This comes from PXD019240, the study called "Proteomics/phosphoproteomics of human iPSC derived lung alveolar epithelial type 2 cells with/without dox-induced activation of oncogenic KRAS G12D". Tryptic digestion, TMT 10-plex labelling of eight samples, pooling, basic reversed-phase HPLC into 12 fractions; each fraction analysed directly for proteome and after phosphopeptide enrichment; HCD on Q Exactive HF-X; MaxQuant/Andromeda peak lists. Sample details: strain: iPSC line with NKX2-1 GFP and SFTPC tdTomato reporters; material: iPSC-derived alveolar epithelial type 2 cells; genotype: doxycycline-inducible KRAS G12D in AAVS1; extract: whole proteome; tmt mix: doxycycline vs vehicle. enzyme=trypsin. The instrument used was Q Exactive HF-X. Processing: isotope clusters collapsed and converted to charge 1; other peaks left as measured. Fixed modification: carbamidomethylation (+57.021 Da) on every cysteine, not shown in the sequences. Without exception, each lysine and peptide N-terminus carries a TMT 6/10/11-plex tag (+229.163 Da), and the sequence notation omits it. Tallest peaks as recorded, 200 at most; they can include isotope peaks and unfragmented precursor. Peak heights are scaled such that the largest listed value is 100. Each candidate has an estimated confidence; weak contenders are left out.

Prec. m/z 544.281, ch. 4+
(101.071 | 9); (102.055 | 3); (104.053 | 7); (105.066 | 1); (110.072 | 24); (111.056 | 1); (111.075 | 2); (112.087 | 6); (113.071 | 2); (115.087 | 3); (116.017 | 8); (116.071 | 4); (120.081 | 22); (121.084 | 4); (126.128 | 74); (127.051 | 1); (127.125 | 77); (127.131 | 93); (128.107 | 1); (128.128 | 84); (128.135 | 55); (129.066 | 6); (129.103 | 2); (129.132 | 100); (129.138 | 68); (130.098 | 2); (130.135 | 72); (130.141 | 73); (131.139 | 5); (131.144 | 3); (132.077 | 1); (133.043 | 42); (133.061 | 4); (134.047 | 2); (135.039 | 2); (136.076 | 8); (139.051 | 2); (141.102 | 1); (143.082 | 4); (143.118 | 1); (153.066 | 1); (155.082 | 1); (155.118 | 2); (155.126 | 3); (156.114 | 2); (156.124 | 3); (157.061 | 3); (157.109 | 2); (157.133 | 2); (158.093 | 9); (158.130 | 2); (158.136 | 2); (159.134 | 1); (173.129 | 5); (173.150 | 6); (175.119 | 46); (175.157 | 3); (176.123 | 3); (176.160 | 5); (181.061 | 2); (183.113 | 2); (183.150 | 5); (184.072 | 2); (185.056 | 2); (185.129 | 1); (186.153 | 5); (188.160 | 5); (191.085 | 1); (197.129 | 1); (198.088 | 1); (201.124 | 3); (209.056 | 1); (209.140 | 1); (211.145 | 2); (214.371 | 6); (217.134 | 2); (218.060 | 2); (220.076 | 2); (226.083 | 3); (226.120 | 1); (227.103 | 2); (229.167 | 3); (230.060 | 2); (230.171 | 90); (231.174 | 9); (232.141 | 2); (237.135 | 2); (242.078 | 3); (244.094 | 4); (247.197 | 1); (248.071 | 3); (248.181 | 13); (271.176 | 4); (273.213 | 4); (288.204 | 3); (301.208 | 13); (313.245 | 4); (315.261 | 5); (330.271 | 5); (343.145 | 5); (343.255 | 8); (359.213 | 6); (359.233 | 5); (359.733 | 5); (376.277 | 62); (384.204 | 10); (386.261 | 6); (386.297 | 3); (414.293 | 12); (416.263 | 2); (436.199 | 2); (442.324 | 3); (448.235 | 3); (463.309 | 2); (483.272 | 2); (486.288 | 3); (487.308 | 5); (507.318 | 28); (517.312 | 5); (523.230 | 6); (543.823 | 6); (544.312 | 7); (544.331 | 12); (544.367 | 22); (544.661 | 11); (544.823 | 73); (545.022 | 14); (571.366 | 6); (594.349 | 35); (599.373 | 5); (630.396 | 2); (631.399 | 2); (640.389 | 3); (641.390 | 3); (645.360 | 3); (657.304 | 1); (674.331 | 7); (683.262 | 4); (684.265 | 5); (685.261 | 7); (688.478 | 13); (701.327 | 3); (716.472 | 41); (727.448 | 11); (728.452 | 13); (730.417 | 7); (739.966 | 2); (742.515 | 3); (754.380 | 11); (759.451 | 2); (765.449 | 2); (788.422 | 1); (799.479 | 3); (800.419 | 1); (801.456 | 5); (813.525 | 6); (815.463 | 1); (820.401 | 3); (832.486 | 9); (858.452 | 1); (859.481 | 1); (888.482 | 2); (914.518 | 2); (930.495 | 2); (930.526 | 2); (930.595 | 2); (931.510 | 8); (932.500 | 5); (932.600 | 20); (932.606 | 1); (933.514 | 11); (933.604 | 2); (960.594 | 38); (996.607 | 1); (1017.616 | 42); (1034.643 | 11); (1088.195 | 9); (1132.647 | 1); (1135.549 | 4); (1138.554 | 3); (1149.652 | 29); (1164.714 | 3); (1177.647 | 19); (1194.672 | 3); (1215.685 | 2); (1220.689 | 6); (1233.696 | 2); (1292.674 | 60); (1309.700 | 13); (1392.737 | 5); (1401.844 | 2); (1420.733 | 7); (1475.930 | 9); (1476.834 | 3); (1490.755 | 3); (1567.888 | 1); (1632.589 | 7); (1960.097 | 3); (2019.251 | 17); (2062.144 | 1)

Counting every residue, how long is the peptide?
Residues: 12.

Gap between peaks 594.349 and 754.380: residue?
Difference 160.031, in line with cysteine (C) with carbamidomethylation (residue mass 160.031).

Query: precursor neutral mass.
2173.095 Da [(m/z − 1.00728) × 4].

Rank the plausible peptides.
1. EKPFGCDQCSMK - 99%

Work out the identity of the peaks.
immonium Q: 101.071
immonium E: 102.055
immonium M: 104.053
immonium F: 120.081
immonium F M+1: 121.084
reporter ion: 126.128
reporter ion: 127.125
reporter ion: 127.131
reporter ion: 128.128
reporter ion: 128.135
reporter ion: 129.132
reporter ion: 129.138
reporter ion: 130.135
reporter ion: 130.141
reporter ion: 131.139
reporter ion: 131.144
immonium C(cam): 133.043
immonium C(cam) M+1: 134.047
intact tag: 230.171
intact tag M+1: 231.174
b1: 359.213
y1: 376.277
y2: 507.318
y3: 594.349
a2: 688.478
b2: 716.472
y4: 754.380
b3: 813.525
a4: 932.600
a4 M+1: 933.604
b4: 960.594
b5: 1017.616
a6: 1149.652
b6: 1177.647
b7: 1292.674
a8: 1392.737
b8: 1420.733